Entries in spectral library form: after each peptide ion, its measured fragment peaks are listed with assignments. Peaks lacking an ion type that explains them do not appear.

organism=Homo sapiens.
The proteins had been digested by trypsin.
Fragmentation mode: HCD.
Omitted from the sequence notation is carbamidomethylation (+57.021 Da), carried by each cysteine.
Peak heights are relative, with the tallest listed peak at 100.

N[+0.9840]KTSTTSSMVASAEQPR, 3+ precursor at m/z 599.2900
131.082 (5) [AS-CO internal]
159.077 (6) [AS internal]
175.120 (5) [y1]
226.119 (4) [b2-H2O]
244.131 (4) [b2]
255.146 (8) [y2-NH3]
272.173 (15) [y2]
344.176 (3) [y6 2+]
395.685 (5) [b8-H2O 2+]
400.232 (15) [y3]
432.210 (6) [b4]
529.275 (38) [y4]
573.266 (3) [y11-NH3 2+]
634.305 (4) [b6]
669.341 (5) [y6-H2O]
687.344 (84) [y6]
703.330 (3) [b7-H2O]
721.332 (4) [b7]
740.371 (10) [y7-H2O]
758.382 (100) [y7]
790.361 (16) [b8-H2O]
808.372 (15) [b8]
839.438 (5) [y8-H2O]
857.450 (25) [y8]
921.404 (12) [b9-H2O]
939.411 (30) [b9]
988.488 (3) [y9]
1038.478 (7) [b10]
Confidence: 98%